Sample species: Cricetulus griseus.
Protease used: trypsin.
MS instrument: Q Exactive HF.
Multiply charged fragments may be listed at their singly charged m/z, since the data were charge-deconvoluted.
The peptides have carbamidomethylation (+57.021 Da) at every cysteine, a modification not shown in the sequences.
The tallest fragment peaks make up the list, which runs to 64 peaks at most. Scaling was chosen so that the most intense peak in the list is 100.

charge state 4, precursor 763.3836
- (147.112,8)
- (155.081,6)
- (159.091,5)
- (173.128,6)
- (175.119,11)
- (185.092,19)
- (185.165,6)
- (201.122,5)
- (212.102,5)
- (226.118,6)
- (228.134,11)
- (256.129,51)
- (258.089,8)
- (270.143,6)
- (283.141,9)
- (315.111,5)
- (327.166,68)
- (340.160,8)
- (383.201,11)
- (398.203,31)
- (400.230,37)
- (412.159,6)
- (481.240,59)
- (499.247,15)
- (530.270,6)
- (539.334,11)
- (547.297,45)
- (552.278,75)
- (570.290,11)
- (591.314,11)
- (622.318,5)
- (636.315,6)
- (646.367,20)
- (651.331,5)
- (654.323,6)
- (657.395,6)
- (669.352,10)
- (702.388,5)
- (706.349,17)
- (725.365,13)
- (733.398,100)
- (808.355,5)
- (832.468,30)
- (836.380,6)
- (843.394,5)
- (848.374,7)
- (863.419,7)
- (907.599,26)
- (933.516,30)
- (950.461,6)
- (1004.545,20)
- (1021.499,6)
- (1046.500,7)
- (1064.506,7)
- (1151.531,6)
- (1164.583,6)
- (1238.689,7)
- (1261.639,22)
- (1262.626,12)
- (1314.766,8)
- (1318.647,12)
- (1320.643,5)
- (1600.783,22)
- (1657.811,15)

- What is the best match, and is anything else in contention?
  [Acetyl]-AAAAATAVGPGAGSAGVAGPGGAGPCATVSVFPGAR (0.99)

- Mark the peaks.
  internal GP 155.081, internal TV-CO 173.128, y1 175.119, b2 185.092, internal TV 201.122, internal GPG 212.102, internal PGA 226.118, a3 228.134, b3 256.129, internal PC 258.089, internal GPGA 283.141, internal GPC 315.111, b4 327.166, internal PGGAG 340.160, y4-NH3 383.201, b5 398.203, y4 400.230, b6-H2O 481.240, b6 499.247, y5-NH3 530.270, y5 547.297, b7-H2O 552.278, b7 570.290, y12-H2O++ 622.318, y6 646.367, b8 669.352, y7 733.398, y8 832.468, y9 933.516, y10 1004.545, y11 1164.583, y12 1261.639, y13 1318.647, y17 1600.783, y18 1657.811

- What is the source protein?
  Histone-arginine methyltransferase CARM1 (Carm1, A0A8C2MYC8), residues 2 to 37.

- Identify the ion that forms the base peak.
  The ion at m/z 733.398 is y7, corresponding to the last 7 residues (SVFPGAR), charge 1+.

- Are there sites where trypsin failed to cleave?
  Missed cleavages: none.

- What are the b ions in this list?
  b2, b3, b4, b5, b6, b7 and b8.